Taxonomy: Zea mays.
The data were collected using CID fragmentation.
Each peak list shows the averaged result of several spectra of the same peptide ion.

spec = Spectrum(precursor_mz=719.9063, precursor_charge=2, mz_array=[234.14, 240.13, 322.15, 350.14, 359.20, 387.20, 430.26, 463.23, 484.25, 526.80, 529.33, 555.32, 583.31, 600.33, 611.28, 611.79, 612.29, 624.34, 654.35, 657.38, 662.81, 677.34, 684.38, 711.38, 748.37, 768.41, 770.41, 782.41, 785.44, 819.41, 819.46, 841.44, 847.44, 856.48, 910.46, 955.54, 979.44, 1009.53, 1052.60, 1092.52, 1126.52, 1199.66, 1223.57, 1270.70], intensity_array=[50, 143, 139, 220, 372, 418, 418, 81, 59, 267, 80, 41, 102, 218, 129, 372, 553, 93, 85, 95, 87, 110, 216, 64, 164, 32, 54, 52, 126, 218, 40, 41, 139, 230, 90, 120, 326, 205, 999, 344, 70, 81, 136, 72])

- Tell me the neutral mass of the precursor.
  Result 1437.798 Da; calc: (m/z − 1.00728) × 2.

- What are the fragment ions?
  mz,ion
234.14,y2
240.13,b3
359.20,a4
387.20,b4
430.26,y4
484.25,b5
526.80,y10++
529.33,y5
555.32,a6
583.31,b6
600.33,y11++
654.35,b7
657.38,y6
684.38,y13++
711.38,parent-NH3++
768.41,y7-NH3
782.41,b8
785.44,y7
856.48,y8
910.46,b9
955.54,y9
1009.53,b10
1052.60,y10
1199.66,y11
1270.70,y12

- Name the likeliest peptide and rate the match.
  APAFPVAQQVPVSK
How sure: 0.99

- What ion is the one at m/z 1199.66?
  m/z 1199.66, ion y11, the last 11 residues (FPVAQQVPVSK), charge 1+.

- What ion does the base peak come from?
  At m/z 1052.60 the ion is y10, which denotes the last 10 residues (PVAQQVPVSK), charge 1+.

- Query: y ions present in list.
  y2, y4, y5, y6, y7, y8, y9, y10, y11, y12 and y13.